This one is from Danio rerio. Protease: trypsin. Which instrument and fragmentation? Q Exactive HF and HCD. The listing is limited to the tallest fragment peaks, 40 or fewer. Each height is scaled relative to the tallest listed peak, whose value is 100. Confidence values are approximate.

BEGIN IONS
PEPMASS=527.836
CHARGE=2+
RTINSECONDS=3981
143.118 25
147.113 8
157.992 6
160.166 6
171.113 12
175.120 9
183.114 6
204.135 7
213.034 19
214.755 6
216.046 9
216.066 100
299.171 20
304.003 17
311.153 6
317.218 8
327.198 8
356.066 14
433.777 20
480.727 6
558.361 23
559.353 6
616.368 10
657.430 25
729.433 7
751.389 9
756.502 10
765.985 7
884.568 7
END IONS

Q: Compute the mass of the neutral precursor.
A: 1053.657 Da, which is the difference m/z − 1.00728 multiplied by 2.

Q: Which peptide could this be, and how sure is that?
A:
1. AVQVVGALIGK (near certain, 99%)

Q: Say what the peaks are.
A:
143.118: a2
657.430: y7
558.361: y6
299.171: b3
171.113: b2
756.502: y8
147.113: y1
317.218: y3
884.568: y9
204.135: y2

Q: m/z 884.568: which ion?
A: The signal at m/z 884.568 corresponds to y9, namely the last 9 residues (QVVGALIGK), charge 1+.

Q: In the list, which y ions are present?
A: y1, y2, y3, y6, y7, y8 and y9.

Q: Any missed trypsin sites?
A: No.

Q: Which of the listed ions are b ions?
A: b2 and b3.